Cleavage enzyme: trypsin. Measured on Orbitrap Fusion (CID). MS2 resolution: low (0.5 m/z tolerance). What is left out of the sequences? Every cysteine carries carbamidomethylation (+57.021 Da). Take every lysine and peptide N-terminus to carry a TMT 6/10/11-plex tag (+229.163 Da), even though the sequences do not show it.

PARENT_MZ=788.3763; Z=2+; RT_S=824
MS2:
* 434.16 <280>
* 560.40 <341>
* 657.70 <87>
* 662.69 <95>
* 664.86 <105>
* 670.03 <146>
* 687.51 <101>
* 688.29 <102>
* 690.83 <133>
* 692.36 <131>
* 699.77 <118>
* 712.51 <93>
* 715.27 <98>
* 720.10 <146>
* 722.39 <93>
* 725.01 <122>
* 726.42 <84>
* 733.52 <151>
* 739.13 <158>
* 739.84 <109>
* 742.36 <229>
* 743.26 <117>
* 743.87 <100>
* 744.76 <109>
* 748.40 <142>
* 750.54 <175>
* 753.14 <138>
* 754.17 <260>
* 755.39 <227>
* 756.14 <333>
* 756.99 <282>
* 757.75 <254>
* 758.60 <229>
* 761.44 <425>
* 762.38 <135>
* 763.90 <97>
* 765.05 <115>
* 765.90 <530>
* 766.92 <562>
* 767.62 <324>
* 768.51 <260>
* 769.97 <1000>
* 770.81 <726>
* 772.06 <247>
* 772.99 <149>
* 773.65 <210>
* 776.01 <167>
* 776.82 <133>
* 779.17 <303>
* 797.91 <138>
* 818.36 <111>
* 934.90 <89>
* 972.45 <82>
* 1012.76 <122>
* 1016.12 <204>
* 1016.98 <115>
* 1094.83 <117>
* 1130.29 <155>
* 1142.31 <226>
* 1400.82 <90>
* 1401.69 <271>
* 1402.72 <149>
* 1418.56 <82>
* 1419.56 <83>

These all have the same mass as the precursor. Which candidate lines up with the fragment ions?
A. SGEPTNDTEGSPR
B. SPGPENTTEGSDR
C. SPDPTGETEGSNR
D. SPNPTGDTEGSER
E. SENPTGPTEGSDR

Answer: E, SENPTGPTEGSDR. Matches among the b and y ions: 2 for A, 4 for B, 1 for C, 2 for D and 10 for E.

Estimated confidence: almost certain, 99%
Identified fragments:
- y4, 434.16
- b3, 560.40
- y7, 761.44
- y7 M+1, 762.38
- precursor-H2O 2+, 779.17
- y8, 818.36
- b12, 1401.69
- b12 M+1, 1402.72